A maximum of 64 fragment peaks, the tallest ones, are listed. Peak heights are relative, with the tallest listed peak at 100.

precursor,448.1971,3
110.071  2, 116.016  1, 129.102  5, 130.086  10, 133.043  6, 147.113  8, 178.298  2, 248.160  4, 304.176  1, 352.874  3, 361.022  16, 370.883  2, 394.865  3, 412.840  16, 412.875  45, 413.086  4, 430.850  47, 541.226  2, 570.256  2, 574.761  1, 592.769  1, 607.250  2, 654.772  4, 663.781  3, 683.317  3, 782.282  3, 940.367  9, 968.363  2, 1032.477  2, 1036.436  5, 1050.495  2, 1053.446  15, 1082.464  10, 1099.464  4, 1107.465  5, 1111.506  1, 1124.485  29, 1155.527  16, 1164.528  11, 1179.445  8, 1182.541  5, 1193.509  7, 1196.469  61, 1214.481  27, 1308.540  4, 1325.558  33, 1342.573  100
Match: no reliable match

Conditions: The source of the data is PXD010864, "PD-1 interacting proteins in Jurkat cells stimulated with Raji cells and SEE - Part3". The sample derives from Homo sapiens. Affinity purification-mass spectrometry of Twin-Strep-tagged PD-1 expressed in Jurkat T cells to define the PD-1 interactome after contact with Raji B cells, with or without PD-L1 and the superantigen SEE. Cells were lysed before or 2 and 5 min after contact, with untagged PD-1 Jurkat cells as specificity controls, in three biological replicates. The runs here are peak lists from data-dependent runs used for spectral library building. Sample details: strain: Jurkat T cells with Raji B cells; material: cell lysate; extract: Strep-Tactin affinity purification of PD-1 complexes. Protease: trypsin. What were the spectra measured on? Orbitrap Fusion Lumos. Processing: isotope clusters collapsed and converted to charge 1; other peaks left as measured.